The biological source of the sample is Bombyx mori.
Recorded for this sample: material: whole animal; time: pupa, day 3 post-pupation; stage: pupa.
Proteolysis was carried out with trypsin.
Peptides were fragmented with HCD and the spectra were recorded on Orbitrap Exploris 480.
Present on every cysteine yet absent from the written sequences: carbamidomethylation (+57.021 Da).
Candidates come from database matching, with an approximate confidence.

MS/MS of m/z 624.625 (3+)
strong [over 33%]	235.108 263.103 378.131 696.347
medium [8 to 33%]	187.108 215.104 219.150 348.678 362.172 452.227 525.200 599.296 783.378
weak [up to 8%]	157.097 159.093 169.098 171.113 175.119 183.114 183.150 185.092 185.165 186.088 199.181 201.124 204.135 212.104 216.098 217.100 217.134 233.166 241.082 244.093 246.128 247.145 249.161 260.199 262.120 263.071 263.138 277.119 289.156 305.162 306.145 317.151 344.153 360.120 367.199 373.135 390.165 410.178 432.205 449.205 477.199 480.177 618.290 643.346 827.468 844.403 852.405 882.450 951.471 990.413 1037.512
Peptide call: GGAFEGVEDQVSPFGYGR, probability 90%
Formula: C83H118N22O28
Calculated mass: 1870.8486 Da
Share of listed intensity explained: 22%
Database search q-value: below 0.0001
Source protein: Achaete scute target 1 (A0A8R2ATZ6)
Stretches of unproven order: G1-A3, F4-V7, E8-Q10, G15-G17
Fragment assignments:
175.119,y1
186.088,b3
348.678,y6++
373.135,internal EDQ
452.227,y4
599.296,y5
618.290,b7
696.347,y6
783.378,y7
882.450,y8
990.413,b10